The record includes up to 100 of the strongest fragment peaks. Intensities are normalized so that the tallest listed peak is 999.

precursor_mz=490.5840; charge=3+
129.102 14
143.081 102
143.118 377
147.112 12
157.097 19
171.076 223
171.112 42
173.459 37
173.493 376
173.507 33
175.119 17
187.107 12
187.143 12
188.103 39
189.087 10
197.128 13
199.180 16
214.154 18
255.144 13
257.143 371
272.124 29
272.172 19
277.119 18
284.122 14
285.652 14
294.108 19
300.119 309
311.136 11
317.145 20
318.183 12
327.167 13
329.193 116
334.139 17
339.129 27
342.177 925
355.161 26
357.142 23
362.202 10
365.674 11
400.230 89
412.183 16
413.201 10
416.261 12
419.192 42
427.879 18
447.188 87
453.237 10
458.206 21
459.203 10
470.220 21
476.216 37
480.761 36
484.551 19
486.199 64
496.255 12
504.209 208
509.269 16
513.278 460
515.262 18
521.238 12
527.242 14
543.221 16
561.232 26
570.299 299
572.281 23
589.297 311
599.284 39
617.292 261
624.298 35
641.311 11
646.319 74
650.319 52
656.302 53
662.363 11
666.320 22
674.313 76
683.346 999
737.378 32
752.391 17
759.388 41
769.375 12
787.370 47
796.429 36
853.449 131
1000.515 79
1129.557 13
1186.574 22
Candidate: GIP[Oxidation]GEFGLP[Oxidation]GP[Oxidation]AGPR
Match probability: 90%
Modified residues: oxidation on P3, oxidation on P9 and oxidation on P11 | Calculated monoisotopic mass: 1468.7310 Da | Matched intensity: 81% | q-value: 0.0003 | Observed mass: 1468.730 Da | Residues the ladder does not order: G1-I2
Fragment matches: y1 = 175.119, y2 = 272.172, y3 = 329.193, y4 = 400.230, y5 = 513.278, y5 2+ = 257.143, y6 = 570.299, y6 2+ = 285.652, y7 = 683.346, y7 2+ = 342.177, y8 = 796.429, y9 = 853.449, y10 = 1000.515, y11 = 1129.557, y12 = 1186.574, y13 2+ = 650.319, b2 = 171.112, b5 = 470.220, b6 = 617.292, b7 = 674.313, y2-NH3 = 255.144, y5-NH3 = 496.255, y7-NH3 = 666.320, y13-H2O 2+ = 641.311, b6-H2O = 599.284, b7-H2O = 656.302, a2 = 143.118, a6 = 589.297, a7 = 646.319, int P[Oxidation]G-CO = 143.081, int P[Oxidation]G = 171.076, int EF = 277.119, int P[Oxidation]GP[Oxidation] = 284.122, int P[Oxidation]GE = 300.119, int FGL = 318.183, int GEF = 334.139, int P[Oxidation]GP[Oxidation]A = 355.161, int P[Oxidation]GP[Oxidation]AG = 412.183, int IP[Oxidation]GE = 413.201, int P[Oxidation]GEF = 447.188, int P[Oxidation]GEFG = 504.209

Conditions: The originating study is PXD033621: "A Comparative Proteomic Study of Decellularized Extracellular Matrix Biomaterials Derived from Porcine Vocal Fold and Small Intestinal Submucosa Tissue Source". The specimen is from Sus scrofa. The study compares the proteomes of decellularized extracellular matrix (dECM) biomaterials from two porcine tissue sources. Native vocal fold tissue, vocal fold dECM, and a commercial small intestinal submucosa dECM were each analysed in six runs. Conditions of this sample: material: small intestinal submucosa; treatment: decellularized (commercial). The digesting enzyme was trypsin. Source instrument: Orbitrap Fusion.